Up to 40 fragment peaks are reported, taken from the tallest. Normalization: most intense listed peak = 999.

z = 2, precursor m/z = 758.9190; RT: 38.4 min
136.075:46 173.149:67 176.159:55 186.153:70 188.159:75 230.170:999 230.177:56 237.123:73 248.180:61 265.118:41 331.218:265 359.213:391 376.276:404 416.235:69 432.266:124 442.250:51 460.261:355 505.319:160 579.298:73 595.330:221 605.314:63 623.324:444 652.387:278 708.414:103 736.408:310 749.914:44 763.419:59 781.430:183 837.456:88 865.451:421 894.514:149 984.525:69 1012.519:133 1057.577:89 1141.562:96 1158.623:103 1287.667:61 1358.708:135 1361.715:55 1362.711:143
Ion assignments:
| m/z | ion |
|---|---|
| 376.276 | y1 +K(tmt) |
| 505.319 | y2 +E |
| 652.387 | y3 +F |
| 781.430 | y4 +E |
| 894.514 | y5 +L |
| 1057.577 | y6 +Y |
| 1158.623 | y7 +T |
| 359.213 | b1 +(tmt)-E |
| 460.261 | b2 +T |
| 623.324 | b3 +Y |
| 736.408 | b4 +L |
| 865.451 | b5 +E |
| 1012.519 | b6 +F |
| 1141.562 | b7 +E |
| 763.419 | y4-H2O |
| 442.250 | b2-H2O |
| 605.314 | b3-H2O |
| 331.218 | a1 |
| 432.266 | a2 |
| 595.330 | a3 |
| 708.414 | a4 |
| 837.456 | a5 |
| 984.525 | a6 |
| 749.914 | precursor-H2O++ |
| 237.123 | internal TY-CO |
| 265.118 | internal TY |
| 136.075 | imm Y |
| 230.170 | tag ion |
Proposed sequence: (tmt)-ETYLEFEK(tmt)
Estimated confidence: near certain, 99%
Close rivals: none
Mods: a TMT 6/10/11-plex tag on the N-terminus and a TMT 6/10/11-plex tag on K8 | Theoretical neutral mass: 1515.8227 Da | Bond coverage: 7 of 7 | Neutral mass: 1515.823 Da | Order taken from the database: none

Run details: The sample was obtained from Rattus norvegicus. Sample details: material: whole brain. Cleavage enzyme: trypsin. The instrument in this experiment was Orbitrap Fusion; ions were fragmented by HCD.